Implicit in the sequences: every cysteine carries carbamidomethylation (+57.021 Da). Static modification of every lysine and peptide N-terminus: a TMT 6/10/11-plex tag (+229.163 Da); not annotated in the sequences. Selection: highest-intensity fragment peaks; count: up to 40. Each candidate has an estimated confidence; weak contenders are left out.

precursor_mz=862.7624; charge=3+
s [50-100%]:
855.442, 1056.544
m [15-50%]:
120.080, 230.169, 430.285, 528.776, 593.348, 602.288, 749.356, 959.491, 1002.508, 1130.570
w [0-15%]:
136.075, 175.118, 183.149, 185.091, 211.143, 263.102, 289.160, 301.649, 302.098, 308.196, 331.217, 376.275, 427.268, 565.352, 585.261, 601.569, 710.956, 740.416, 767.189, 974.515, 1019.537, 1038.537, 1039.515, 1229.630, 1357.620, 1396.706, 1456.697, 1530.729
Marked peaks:
mz,ion
120.080,imm(F)
136.075,imm(Y)
175.118,y1
183.149,int. PL-CO
185.091,int. PS
211.143,int. PL
230.169,intact tag
263.102,int. FD
289.160,y2
301.649,y5(2+)
302.098,int. GED
308.196,int. PPL
331.217,b1
430.285,b2
528.776,y9(2+)
565.352,a3
585.261,y5-NH3
593.348,b3
602.288,y5
740.416,b4
749.356,y6
855.442,b5
959.491,y8
974.515,a6
1002.508,b6
1038.537,y9-H2O
1039.515,y9-NH3
1056.544,y9
1130.570,b7
1229.630,b8
1456.697,y13
1530.729,b11
ID: TVYFDFQVGEDPPLFPSENR (prob. 99%)
Protein's organism: Felis catus
Residues the ladder does not order: G9-D11, P13-L14, P16-E18

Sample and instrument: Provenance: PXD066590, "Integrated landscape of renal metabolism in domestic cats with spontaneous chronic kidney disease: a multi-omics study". The analysed material came from Felis catus. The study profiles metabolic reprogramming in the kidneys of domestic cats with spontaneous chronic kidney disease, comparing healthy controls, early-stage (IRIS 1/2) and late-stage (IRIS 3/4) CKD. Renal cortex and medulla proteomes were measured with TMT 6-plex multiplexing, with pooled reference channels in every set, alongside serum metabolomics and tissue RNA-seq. Sample conditions: material: kidney cortex. The protease used was trypsin. Acquired on Orbitrap Fusion Lumos.